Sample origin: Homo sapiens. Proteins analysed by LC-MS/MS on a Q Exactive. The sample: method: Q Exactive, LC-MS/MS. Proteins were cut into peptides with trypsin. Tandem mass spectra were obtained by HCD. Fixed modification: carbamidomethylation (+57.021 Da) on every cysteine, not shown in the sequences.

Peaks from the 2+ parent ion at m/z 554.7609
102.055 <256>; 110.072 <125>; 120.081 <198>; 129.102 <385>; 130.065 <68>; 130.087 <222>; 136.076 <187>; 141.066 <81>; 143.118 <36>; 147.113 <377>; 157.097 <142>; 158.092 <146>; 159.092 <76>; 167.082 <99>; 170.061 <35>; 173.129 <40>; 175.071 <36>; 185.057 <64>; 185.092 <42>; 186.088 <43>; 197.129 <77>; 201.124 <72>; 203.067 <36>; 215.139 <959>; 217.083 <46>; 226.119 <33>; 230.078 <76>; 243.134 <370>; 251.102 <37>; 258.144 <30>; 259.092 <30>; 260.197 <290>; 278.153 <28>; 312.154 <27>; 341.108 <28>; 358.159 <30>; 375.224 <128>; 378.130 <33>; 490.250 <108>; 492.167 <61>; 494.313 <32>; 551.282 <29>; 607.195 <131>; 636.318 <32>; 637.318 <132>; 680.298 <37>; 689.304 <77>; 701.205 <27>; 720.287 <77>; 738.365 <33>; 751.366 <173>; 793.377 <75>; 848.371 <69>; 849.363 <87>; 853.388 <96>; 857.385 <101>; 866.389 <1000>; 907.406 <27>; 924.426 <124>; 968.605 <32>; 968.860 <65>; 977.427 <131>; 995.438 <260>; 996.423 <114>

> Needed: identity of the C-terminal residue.
K, lysine.

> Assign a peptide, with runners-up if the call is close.
LEN(deam)NFDDIK
Posterior probability: 99%

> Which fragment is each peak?
mz,ion
866.389,y7
215.139,a2
129.102,y1-H2O
147.113,y1
243.134,b2
260.197,y2
995.438,y8
102.055,imm E
130.087,y1-NH3
120.081,imm F
751.366,y6
637.318,y5
977.427,y8-H2O
375.224,y3
490.250,y4
849.363,y7-NH3
230.078,int. N(deam)N
848.371,y7-H2O
378.130,int. FDD
358.159,b3

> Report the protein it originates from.
Dihydropyrimidine dehydrogenase [NADP(+)] (DPYD, Q12882), residues 55 to 63.

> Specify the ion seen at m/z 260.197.
The signal at m/z 260.197 is annotated y2: the last 2 residues (IK), charge 1+.